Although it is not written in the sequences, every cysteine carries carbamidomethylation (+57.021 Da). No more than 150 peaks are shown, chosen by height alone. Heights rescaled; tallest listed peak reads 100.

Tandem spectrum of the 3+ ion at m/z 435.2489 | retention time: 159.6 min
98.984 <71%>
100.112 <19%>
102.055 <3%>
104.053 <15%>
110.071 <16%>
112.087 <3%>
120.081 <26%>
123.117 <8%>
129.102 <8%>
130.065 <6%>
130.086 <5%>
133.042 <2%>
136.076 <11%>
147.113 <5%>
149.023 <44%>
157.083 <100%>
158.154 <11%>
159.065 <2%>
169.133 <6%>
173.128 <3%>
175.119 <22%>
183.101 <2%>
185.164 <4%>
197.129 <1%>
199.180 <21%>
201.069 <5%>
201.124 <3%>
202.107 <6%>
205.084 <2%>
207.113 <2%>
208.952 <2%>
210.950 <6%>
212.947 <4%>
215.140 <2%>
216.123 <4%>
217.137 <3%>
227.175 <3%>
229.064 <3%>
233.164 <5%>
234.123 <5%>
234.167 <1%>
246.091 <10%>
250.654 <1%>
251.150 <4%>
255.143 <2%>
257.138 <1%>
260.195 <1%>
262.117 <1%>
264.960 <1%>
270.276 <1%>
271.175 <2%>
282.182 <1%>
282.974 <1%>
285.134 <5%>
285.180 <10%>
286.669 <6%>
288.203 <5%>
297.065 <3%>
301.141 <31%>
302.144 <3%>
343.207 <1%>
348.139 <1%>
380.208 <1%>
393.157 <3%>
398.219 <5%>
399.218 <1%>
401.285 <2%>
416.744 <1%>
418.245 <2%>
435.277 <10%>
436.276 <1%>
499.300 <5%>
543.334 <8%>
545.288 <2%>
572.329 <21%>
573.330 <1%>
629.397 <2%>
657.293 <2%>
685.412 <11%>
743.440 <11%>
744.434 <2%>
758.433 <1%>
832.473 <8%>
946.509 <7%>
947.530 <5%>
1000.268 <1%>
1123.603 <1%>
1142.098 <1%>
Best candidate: LIMNFLHFLR
Assignment confidence: 0.99
Alternative assignments: n/a
Modified residues: none
Formula: C63H98N16O12S
Calculated monoisotopic mass: 1302.7271 Da
Share of listed intensity explained: 26%
Bond coverage: 6 of 9
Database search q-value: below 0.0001
Marked peaks:
104.053,Imm-M
110.071,Imm-H
112.087,Imm-R-NH3
120.081,Imm-F
175.119,y(1)
199.180,a(2)
227.175,b(2)
271.175,y(2)-NH3
286.669,y(4)²⁺
288.203,y(2)
343.207,y(5)²⁺
393.157,int. MNF
398.219,int. FLH
416.744,y(6)²⁺
418.245,y(3)-NH3
545.288,int. FLHF
572.329,y(4)
573.330,y(4) M+1
685.412,y(5)
832.473,y(6)

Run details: Source species: Schistosoma mansoni. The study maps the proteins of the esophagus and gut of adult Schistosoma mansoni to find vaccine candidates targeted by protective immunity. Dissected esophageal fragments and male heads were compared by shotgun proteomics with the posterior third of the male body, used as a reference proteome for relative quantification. Sample details: material: male posterior third (back end); time: adult, 45 days after mouse infection; sex: male. Protease: trypsin.